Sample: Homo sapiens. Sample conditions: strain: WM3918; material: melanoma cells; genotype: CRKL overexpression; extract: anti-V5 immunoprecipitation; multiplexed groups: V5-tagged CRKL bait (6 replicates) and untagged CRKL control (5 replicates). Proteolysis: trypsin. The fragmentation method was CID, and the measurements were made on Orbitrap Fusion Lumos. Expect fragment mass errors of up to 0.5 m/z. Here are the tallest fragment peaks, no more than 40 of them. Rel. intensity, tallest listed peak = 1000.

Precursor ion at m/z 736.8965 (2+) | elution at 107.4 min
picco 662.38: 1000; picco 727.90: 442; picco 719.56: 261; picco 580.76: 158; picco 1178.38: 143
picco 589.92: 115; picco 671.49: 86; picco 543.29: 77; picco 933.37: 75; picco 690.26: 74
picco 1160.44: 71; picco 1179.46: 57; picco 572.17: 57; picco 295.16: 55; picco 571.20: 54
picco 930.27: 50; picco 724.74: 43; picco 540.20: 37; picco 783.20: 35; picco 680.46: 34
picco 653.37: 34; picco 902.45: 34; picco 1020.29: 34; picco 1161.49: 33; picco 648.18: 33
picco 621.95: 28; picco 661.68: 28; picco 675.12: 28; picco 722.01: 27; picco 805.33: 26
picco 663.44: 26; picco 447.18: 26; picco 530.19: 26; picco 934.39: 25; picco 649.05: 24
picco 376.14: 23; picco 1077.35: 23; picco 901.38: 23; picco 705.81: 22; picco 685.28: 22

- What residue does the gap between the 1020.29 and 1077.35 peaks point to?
  Subtraction gives 57.06, which matches the residue mass of glycine (G) (57.02).

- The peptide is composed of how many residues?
  11 residues in total.

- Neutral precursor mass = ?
  Neutral mass = 2 × (m/z − 1.00728) = 1471.778 Da.

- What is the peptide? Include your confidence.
  [TMT6plex]-SLIFDQSGTYL
ID confidence: 99%

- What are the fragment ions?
  662.38 [a4], 727.90 [precursor-H2O++], 1178.38 [b9], 543.29 [b3], 933.37 [b6], 690.26 [b4], 1160.44 [b9-H2O], 1179.46 [b9 isotope], 295.16 [y2], 930.27 [y8], 540.20 [y5], 783.20 [y7], 1020.29 [b7], 805.33 [b5], 934.39 [b6 isotope], 1077.35 [b8]

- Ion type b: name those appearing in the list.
  b3, b4, b5, b6, b7, b8 and b9.

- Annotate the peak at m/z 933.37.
  The ion observed at m/z 933.37 is b6. It represents the first 6 residues (SLIFDQ), charge 1+.

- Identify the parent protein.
  Pre-mRNA-processing factor 19 (PRPF19, Q9UMS4), residues 440 to 450.